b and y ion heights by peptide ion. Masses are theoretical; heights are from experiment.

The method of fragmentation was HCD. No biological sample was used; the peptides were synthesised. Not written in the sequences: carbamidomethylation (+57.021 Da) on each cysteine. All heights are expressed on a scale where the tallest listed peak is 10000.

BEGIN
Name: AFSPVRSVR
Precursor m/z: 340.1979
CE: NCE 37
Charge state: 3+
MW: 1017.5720
MZ, rel_int, label
175.1190, 7744, y1
219.1128, 1290, b2
259.1639, 538, y4++
274.1874, 753, y2
308.6981, 1183, y5++
357.2245, 5806, y6++
361.2194, 4087, y3
400.7405, 10000, y7++
474.2747, 2151, y8++
517.3205, 323, y4
616.3889, 323, y5
713.4417, 430, y6
END

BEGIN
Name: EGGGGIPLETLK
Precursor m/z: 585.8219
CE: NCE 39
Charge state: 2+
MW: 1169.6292
MZ, rel_int, label
147.1128, 1700, y1
187.0713, 600, b2
244.0928, 400, b3
260.1969, 1100, y2
350.7156, 1000, y6++
358.1357, 600, b5
361.2445, 2900, y3
407.2577, 300, y7++
490.2871, 1899, y4
603.3712, 1200, y5
700.4240, 10000, y6
813.5081, 400, y7
870.5295, 200, y8
984.5724, 200, y10
1041.5939, 200, y11
END

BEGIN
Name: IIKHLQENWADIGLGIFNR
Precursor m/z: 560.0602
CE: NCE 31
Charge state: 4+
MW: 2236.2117
MZ, rel_int, label
175.1190, 800, y1
218.6188, 200, y3++
227.1754, 400, b2
275.1608, 300, y4++
289.1619, 700, y2
360.2136, 300, y6++
388.7243, 100, y7++
436.2303, 7002, y3
450.2385, 100, b11+++
488.7823, 300, b8++
549.3143, 1899, y4
581.8220, 700, b9++
605.4133, 200, b5
606.3358, 10000, y5
617.3406, 800, b10++
631.3380, 100, y11++
674.8541, 6001, b11++
719.4199, 1100, y6
731.3961, 500, b12++
733.4719, 200, b6
759.9068, 2800, b13++
776.4413, 2200, y7
816.4489, 300, b14++
844.9596, 500, b15++
862.5145, 200, b7
889.5254, 100, y8
976.5574, 200, b8
1348.7008, 200, b11
END